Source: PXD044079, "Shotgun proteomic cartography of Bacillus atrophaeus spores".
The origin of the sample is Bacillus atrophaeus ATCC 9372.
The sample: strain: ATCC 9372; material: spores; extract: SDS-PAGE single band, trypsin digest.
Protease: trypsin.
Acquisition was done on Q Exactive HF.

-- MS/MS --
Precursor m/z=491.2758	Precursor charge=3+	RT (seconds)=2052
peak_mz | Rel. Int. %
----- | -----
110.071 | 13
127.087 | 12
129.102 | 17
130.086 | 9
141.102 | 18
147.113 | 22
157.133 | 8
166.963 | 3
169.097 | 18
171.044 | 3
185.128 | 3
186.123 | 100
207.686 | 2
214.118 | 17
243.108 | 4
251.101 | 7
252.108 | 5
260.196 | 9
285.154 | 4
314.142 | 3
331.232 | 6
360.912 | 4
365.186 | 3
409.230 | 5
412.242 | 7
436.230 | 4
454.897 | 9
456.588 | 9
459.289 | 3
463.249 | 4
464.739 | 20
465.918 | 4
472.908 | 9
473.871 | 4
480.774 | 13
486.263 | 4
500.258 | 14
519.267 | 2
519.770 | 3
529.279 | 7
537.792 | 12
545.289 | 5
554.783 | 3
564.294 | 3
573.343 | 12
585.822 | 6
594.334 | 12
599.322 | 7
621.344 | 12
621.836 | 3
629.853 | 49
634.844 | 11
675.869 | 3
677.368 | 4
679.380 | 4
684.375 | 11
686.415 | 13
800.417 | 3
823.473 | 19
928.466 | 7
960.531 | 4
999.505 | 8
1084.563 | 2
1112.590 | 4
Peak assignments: y1 +K 147.11, y2 +L 260.20, y3 +A 331.23, y4 +Q 459.29, y5 +N 573.34, y6 +I 686.42, y7 +H 823.47, y7^2 412.24, y8 +H 960.53, y8^2 480.77, y9^2 +N 537.79, y10^2 +L 594.33, y11^2 +A 629.85, y12^2 +V 679.38, b2 +NV 214.12, b3 +A 285.15, y1-18 129.10, y1-17 130.09, y9-17^2 529.28, y10-17^2 585.82, y11-17^2 621.34, a2 186.12, internal AL-28 157.13, internal AL 185.13, internal NQ 243.11, internal NH 252.11, internal ALNH 436.23, imm H 110.07
Possible identities:
- NVALNHHINQALK, probability 0.99
Mods: none; Chemical formula: C64H106N22O18; Theoretical neutral mass: 1470.8055 Da; Error: +0.0 ppm; Cleavages seen: 12 of 12; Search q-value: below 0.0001; Protein: Protein translocase subunit SecA (secA, A0ABM5M1H7); Location: 283-295; Measured neutral mass: 1470.806 Da